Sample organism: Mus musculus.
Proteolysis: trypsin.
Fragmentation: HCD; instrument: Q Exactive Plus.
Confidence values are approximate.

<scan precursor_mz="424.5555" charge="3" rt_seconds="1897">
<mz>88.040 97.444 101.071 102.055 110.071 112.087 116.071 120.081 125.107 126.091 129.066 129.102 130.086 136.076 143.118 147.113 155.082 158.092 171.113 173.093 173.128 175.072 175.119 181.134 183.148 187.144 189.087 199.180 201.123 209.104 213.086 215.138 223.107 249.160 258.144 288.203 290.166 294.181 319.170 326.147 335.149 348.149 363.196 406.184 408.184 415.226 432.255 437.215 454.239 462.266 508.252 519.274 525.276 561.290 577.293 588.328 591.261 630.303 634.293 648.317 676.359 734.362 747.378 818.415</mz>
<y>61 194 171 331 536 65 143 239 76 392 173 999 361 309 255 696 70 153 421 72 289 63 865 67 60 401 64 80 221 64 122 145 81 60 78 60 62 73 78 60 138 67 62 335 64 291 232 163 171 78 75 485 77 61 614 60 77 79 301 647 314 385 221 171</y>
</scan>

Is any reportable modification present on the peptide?
Yes, the peptide carries carbamidomethylation on C10.

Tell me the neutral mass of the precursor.
A neutral mass of 1270.645 Da follows from (m/z − 1.00728) × 3.

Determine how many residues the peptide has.
Its length is 11 residues.

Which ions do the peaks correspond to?
y1: 175.12
y2: 335.15
y3: 406.18
y4: 519.27
y5: 648.32
y6: 747.38
y7: 818.42
b4: 454.24
b5: 525.28
y1-NH3: 158.09
y5-H2O: 630.30
b4-NH3: 437.22
b5-NH3: 508.25
int. STH: 326.15
immonium E: 102.06
immonium H: 110.07
immonium R-NH3: 112.09

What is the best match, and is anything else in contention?
KSTHAVELAC(+57.02)R 99%